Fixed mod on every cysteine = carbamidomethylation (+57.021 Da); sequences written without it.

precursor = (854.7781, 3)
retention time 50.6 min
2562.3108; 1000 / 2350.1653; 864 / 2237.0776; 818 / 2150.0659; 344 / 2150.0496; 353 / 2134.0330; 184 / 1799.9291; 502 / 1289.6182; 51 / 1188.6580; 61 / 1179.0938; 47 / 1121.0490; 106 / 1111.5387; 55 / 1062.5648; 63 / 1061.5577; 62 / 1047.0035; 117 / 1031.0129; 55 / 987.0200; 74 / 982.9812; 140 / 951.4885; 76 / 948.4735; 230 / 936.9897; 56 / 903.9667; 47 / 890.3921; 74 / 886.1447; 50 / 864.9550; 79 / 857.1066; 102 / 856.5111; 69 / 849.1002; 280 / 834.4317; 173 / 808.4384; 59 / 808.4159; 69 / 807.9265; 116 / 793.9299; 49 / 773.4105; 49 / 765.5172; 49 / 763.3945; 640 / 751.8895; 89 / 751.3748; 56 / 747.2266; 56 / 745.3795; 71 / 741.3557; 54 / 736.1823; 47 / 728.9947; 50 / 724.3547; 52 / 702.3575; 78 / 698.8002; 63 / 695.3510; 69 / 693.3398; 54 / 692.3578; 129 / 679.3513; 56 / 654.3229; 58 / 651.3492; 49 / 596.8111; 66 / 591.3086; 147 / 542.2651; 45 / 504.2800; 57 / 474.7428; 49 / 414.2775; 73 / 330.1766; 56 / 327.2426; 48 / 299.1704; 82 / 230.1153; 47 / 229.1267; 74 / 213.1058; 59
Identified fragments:
  504.2800 y4
  591.3086 y5 +S
  692.3578 y6 +T
  763.3945 y7 +A
  834.4317 y8 +A
  948.4735 y9 +N
  474.7428 y9^2+
  1061.5577 y10 +I
  982.9812 y18^2+
  2150.0496 y20 +GQ
  2237.0776 y21 +S
  2350.1653 y22 +L
  651.3492 b12^2+
  807.9265 b15^2+ +AQ[Deamidated]I
  864.9550 b16^2+ +N
  1799.9291 b17 +A
  745.3795 y7-H2O
  849.1002 p-NH3^3+
  2562.3108 p
  230.1153 internal QT
  299.1704 internal INA
  1062.5648 y10 isotope
Likeliest peptide: IVLSGQYARPTDAQ[Deamidated]INAATSQTQK
ID confidence: 0.95
Elemental formula: C109H180N32O39; Precursor mass error: +1.5 ppm; Stretches of unproven order: I1-V2, G5-Q6, Y7-D12, A13-Q14, Q21-K24

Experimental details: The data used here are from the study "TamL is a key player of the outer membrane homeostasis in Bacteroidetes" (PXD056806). Sample origin: Flavobacterium johnsoniae. Outer membrane or OMV proteins digested by FASP with trypsin; nanoLC (C18 Aurora 25 cm, 60 min gradient) on timsTOF Pro with DDA-PASEF. Sample conditions: medium: CYE medium. For digestion, trypsin was used. Acquisition was done on timsTOF Pro.